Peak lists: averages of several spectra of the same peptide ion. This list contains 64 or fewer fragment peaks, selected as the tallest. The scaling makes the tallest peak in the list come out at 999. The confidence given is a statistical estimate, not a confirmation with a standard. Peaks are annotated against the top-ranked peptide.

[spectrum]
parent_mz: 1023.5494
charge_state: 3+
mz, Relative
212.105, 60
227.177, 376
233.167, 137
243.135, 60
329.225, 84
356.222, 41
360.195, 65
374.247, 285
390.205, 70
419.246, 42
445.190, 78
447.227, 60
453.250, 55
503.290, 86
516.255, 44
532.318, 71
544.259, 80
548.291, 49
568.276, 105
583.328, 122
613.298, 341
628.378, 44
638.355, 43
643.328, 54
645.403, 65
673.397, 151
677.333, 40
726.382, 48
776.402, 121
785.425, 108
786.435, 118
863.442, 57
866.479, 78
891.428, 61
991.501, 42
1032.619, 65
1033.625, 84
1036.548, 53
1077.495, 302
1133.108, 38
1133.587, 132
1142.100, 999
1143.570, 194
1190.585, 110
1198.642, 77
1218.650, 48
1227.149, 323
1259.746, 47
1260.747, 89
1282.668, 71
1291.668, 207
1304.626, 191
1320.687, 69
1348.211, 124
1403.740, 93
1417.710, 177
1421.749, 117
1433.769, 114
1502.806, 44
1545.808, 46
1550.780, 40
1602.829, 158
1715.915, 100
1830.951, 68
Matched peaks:
ion	m/z
y3	419.246
y4	548.291
y5	677.333
y6	776.402
y7	891.428
y9	1077.495
y10	1190.585
y11	1304.626
y12	1417.710
y13	1545.808
y14	1602.829
y15	1715.915
y16	1830.951
y18^2	1036.548
y20^2	1142.100
y21^2	1198.642
y22^2	1227.149
y23^2	1291.668
y24^2	1348.211
y25^2	1421.749
b2	227.177
b3	374.247
b6	673.397
y20-NH3^2	1133.587
y23-H2O^2	1282.668
a6	645.403
internal-PN	212.105
internal-LE	243.135
internal-FLE	390.205
internal-FLEG	447.227
internal-PNLQ	453.250
internal-LFLE	503.290
internal-PNLQD	568.276
Top candidate: ILFLEGLPNLQDLGKLNIGEDVEEMLR
Probability correct: 0.99
PTMs: none
Elemental formula: C137H226N34O43S
Cleavages seen: 20 of 26
Residues whose order the peaks leave open: P8-N9, L10-Q11, G19-E20, M25-R27

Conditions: Organism(s): Escherichia coli. Fragmentation was done with HCD.